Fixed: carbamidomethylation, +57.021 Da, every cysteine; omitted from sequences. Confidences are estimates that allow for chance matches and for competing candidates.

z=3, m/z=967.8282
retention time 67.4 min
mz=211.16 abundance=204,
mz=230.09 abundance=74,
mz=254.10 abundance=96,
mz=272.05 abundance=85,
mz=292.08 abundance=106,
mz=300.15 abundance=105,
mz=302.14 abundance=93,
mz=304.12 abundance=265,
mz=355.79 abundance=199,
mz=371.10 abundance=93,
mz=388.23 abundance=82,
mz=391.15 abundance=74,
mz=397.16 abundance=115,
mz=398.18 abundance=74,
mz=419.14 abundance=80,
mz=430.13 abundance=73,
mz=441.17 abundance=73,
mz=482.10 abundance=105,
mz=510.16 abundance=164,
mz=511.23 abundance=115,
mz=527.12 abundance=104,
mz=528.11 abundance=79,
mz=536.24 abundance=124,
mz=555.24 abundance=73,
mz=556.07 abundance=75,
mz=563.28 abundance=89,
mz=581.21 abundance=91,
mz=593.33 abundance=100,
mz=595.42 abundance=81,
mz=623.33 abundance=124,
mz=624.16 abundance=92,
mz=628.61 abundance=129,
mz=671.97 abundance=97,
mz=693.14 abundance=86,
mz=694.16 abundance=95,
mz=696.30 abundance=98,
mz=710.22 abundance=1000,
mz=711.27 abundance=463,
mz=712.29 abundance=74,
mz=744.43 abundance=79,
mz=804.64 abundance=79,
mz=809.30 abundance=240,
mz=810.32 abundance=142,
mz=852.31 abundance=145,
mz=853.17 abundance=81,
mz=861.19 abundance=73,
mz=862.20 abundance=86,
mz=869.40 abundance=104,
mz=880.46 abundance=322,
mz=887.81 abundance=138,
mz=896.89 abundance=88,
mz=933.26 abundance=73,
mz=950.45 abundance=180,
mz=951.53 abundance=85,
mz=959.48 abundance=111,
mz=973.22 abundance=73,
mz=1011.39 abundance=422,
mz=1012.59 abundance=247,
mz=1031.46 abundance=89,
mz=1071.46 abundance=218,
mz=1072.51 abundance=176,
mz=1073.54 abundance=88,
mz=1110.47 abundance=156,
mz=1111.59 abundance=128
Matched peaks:
211.16  b2
304.12  y2
355.79  y6(2+)
419.14  y3
510.16  b4
623.33  b5
710.22  y6
711.27  y6 M+1
744.43  b13-H2O(2+)
809.30  y7
810.32  y7 M+1
880.46  y8
896.89  b17(2+)
1011.39  y9
1071.46  b9
1072.51  b9 M+1
1110.47  y10
1111.59  y10 M+1
Proposed peptide: LPIWIADYVLASYGTGAVMAVPGHDER
Match confidence: 0.99
Modifications: none
Theoretical neutral mass: 2900.4531 Da
Precursor mass error: +3.3 ppm
Explained intensity: 50%
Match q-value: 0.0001
Source protein: Leucine--tRNA ligase (leuS, P36430)

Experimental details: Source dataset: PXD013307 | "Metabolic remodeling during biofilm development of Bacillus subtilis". In terms of species, the sample is from Bacillus subtilis subsp. subtilis NCIB 3610 = ATCC 6051 = DSM 10. The sample: strain: NCIB 3610; material: pellicle biofilm cells; time: 28 h. Proteolysis was carried out with trypsin. Tandem mass spectra were obtained by HCD. Fragments were measured at unit resolution, so match them within 0.5 m/z.